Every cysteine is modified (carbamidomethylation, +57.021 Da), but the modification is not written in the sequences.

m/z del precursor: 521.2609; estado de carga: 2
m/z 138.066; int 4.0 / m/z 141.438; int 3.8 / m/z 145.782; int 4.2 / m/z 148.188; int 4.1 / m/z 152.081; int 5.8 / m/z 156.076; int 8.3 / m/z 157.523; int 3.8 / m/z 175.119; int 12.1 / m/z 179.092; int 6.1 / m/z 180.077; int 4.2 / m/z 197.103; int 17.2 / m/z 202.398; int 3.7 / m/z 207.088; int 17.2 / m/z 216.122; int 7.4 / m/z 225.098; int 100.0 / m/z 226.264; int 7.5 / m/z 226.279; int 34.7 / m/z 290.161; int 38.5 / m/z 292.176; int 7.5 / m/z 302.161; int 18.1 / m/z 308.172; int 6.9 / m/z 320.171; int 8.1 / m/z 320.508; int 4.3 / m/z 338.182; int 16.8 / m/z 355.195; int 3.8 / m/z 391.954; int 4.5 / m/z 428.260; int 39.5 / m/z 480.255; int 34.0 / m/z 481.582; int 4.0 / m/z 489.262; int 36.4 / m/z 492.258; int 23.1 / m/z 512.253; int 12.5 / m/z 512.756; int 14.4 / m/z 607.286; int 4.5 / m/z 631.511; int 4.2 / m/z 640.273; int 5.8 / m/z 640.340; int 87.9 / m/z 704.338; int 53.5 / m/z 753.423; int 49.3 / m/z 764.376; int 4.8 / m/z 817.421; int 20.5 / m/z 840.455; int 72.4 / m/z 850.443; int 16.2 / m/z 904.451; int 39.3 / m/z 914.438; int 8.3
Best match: HSLPDGIM[Oxidation]R
Certainty: 0.99
Other candidates: none
Modifications: oxidation on M8 | Molecular formula: C43H72N14O14S | Monoisotopic mass: 1040.5073 Da | Precursor mass error: -0.1 ppm | Explained intensity: 71% | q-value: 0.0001 | From protein: Adenosylhomocysteinase (CHLRE_03g204250v5, A8IXE0) | Position in protein: 245-253 | Residues whose order the peaks leave open: P4-D5, I7-M8
Fragment annotation: 175.119 -> y1, 197.103 -> a2, 207.088 -> b2-H2O, 225.098 -> b2, 320.171 -> b3-H2O, 338.182 -> b3, 428.260 -> y4-CH4SO, 489.262 -> parent-CH4SO++, 492.258 -> y4, 512.253 -> parent-H2O++, 512.756 -> parent-H2O++ 13C, 607.286 -> b6, 640.340 -> y6-CH4SO, 704.338 -> y6, 753.423 -> y7-CH4SO, 817.421 -> y7, 840.455 -> y8-CH4SO, 904.451 -> y8

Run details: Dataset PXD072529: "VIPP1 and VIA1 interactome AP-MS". Species listed for the study: Synechocystis sp. PCC 6803 and Chlamydomonas reinhardtii. The study identifies interaction partners of the chloroplast protein VIA1 and the thylakoid remodelling factor VIPP1, using FLAG and anti-VIPP1 co-immunoprecipitation with mass spectrometry in Chlamydomonas reinhardtii under standard and high light, in wild type and via1 backgrounds, with bead-only or untagged controls. A FLAG IP of a tagged VIA1 ortholog in Synechocystis sp. PCC 6803 tests conservation. The sample: extract: co-immunoprecipitation eluate, in-gel trypsin digest. The digestion used trypsin. Dissociation method: HCD.